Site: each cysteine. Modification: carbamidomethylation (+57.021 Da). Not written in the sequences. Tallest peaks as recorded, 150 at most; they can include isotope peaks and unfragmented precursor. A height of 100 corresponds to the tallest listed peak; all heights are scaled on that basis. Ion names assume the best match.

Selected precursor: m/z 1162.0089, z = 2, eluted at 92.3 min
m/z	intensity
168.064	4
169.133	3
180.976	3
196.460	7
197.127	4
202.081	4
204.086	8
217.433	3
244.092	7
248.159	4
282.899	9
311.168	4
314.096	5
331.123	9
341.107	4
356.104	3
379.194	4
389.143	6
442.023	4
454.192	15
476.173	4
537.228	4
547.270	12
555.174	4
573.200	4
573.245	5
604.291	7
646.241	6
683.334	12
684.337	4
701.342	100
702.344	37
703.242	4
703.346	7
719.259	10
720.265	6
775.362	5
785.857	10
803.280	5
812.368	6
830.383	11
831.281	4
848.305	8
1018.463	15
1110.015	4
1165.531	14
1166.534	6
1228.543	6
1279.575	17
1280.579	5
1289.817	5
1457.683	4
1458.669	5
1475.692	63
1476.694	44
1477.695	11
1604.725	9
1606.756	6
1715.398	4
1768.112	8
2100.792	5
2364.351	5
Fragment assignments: [(248.159, "y2+ +TK"), (547.270, "y5+ +PSD"), (604.291, "y6+ +G"), (701.342, "y7+ +P"), (830.383, "y8+ +E"), (1018.463, "y10+ +ST"), (1165.531, "y11+ +F"), (1279.575, "y12+ +N"), (1475.692, "y14+ +PV"), (1604.725, "y15+ +E"), (389.143, "b3+ +SDW"), (476.173, "b4+ +S"), (719.259, "b6+ +NE"), (848.305, "b7+ +E"), (683.334, "y7-H2O+"), (812.368, "y8-H2O+"), (1457.683, "y14-H2O+"), (1458.669, "y14-NH3+"), (831.281, "b7-NH3+"), (169.133, "int. PV-CO"), (197.127, "int. PV"), (202.081, "int. SN"), (244.092, "int. NE"), (311.168, "int. PVN"), (331.123, "int. SNE"), (454.192, "int. PGPSD"), (684.337, "y7-H2O+ iso1"), (702.344, "y7+ iso1"), (703.346, "y7+ iso2"), (720.265, "b6+ iso1"), (1166.534, "y11+ iso1"), (1280.579, "y12+ iso1"), (1476.694, "y14+ iso1"), (1477.695, "y14+ iso2")]
Match: SDWSNEEPVNFSTEPGPSDTK (99%)
PTMs: none
Explained intensity: 77%
Bonds covered: 12 of 20
Protein match: RING-type domain-containing protein (A0A671W7Y2)
Protein positions: 143-163
Measured neutral mass: 2322.003 Da
Order not shown by the fragments: S1-W3, N5-E6, P8-V9, S12-T13, P17-D19, T20-K21

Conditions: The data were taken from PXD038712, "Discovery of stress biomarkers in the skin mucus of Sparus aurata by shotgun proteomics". The origin of the sample is Sparus aurata. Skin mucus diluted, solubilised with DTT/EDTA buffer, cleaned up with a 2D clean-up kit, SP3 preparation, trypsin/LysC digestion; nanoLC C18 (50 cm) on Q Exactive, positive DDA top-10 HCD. Recorded for this sample: material: skin mucus; treatment: hypoxia. The protein sample was treated with trypsin for digestion. Acquisition was done on Q Exactive.